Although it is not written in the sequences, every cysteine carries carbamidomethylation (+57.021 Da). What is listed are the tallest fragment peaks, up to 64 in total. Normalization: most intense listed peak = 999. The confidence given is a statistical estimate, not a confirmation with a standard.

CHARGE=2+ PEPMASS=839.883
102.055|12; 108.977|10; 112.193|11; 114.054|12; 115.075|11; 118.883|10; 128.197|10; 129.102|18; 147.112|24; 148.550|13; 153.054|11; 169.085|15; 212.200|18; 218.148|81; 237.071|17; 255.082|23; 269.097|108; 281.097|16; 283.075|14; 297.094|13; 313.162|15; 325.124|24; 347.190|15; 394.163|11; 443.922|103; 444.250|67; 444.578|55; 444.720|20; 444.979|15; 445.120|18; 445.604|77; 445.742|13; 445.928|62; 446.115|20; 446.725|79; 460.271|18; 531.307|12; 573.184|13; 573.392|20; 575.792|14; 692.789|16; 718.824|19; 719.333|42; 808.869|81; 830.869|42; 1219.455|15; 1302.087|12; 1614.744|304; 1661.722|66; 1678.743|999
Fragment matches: [(102.055, "imm E"), (114.054, "b1"), (129.102, "y1-H2O"), (147.112, "y1"), (218.148, "y2"), (347.190, "y3"), (445.742, "y8-NH3²⁺"), (460.271, "y4"), (531.307, "y5"), (575.792, "y10²⁺"), (718.824, "y13²⁺"), (830.869, "p-H2O²⁺"), (1678.743, "p")]
Hits:
1. [Acetyl]-AENGDNEKM[Oxidation]TALEAK, 90%
Modifications: acetylation on the N-terminus and oxidation on M9
Calculated mass: 1677.7516 Da
Backbone bonds with an ion: 8 of 14
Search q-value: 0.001
Residues whose order the peaks leave open: N3-D5, N6-T10

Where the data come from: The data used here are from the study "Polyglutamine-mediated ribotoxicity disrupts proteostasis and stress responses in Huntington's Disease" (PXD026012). The study covers Homo sapiens and Mus musculus. Experimental condition: method: HCD, Orbitrap MS/MS peak list (MaxQuant). Protein cleavage by trypsin. Charge deconvolution was applied to those fragments whose charge was readable.